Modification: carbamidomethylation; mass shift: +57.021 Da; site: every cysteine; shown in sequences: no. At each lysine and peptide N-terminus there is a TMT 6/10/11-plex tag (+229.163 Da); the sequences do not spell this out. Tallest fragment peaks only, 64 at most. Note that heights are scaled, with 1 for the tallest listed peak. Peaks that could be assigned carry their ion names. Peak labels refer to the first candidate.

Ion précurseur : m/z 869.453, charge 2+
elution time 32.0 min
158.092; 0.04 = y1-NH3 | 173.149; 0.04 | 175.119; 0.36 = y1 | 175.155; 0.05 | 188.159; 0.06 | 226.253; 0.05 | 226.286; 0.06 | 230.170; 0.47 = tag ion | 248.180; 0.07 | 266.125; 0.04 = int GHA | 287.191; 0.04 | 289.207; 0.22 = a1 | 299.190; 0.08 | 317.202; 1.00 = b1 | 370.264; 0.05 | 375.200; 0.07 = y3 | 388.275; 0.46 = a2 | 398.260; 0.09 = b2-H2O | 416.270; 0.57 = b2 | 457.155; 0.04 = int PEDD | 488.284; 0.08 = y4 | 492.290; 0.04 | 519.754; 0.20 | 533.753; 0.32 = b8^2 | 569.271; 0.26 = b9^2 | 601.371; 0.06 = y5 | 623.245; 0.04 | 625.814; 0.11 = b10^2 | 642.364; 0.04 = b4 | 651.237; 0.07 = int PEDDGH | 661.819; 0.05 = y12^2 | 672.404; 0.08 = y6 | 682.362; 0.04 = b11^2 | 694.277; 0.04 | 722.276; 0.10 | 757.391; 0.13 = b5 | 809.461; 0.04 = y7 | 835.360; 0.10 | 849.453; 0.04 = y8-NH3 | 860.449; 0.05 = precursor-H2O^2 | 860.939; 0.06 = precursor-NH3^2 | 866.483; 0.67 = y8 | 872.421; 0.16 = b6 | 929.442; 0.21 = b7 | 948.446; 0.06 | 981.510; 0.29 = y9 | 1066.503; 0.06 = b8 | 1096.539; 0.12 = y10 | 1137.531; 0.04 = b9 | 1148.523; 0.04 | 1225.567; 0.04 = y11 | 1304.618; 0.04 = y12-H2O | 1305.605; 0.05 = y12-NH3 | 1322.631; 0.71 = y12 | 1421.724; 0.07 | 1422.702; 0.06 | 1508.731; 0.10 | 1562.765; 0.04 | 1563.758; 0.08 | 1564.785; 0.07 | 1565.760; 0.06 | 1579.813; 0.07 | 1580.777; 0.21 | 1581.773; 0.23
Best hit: SVPEDDGHALLAER
Confidence: very high, 99%
Mods: only the fixed ones; Theoretical neutral mass: 1736.8896 Da; Explained intensity: 77%; Cleavages seen: 12 of 13; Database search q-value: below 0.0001; From protein: A-kinase anchor protein 12 (AKAP12, Q02952); Taxon: Homo sapiens; Order taken from the database: A12-E13

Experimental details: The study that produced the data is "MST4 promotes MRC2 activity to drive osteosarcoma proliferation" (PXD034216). The sample was obtained from Homo sapiens. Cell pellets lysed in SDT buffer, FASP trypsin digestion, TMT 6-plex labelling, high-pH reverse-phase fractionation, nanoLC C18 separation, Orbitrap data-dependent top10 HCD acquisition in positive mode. Conditions of this sample: strain: SaOS-2; material: osteosarcoma cells; tmt mix: MST4 overexpression and empty vector control, three replicates each. For digestion, trypsin was used. Instrument = Orbitrap Fusion; fragmentation = HCD.